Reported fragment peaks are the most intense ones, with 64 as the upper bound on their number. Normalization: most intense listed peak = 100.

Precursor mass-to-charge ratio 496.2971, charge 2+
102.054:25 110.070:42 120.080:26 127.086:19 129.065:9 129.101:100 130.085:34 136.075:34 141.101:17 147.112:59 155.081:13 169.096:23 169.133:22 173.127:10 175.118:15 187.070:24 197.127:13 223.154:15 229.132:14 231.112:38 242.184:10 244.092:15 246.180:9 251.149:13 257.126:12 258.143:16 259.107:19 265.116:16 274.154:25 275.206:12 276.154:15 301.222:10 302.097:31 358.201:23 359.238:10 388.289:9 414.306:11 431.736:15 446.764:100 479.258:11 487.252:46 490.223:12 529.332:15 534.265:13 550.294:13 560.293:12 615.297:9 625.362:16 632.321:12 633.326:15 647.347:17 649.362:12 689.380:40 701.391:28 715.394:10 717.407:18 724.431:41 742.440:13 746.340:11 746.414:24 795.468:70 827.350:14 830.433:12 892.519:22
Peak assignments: y1-H2O+ (129.101) | y8++ (446.764) | y7+ (795.468) | y1+ (147.112) | imm H (110.070) | y6+ (724.431) | y1-NH3+ (130.085) | imm E (102.054) | b7+ (746.414) | a2+ (169.133) | y8+ (892.519) | int PAVEHL (647.347) | y5+ (625.362) | b6+ (633.326) | int PAVEH (534.265) | b2+ (197.127) | int VEHL (479.258) | y2+ (246.180)
Hits:
* VPAVEHLVK [firm, 99%]
Modifications: none
Molecular formula: C46H78N12O12
Matched intensity: 44%
Cleavages seen: 7 of 8
From protein: STAS/SEC14 domain-containing protein (Fjoh_4166, A5FC98)
Species: Flavobacterium johnsoniae
Neutral mass: 990.580 Da

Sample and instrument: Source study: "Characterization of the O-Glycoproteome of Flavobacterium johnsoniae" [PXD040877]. The sample material stems from Flavobacterium johnsoniae UW101. Sample conditions: strain: UW101; material: soluble fraction; extract: SDS-PAGE gel bands, trypsin digest. Enzymatic digestion was performed using trypsin. Note that the instrument was Orbitrap Fusion Lumos.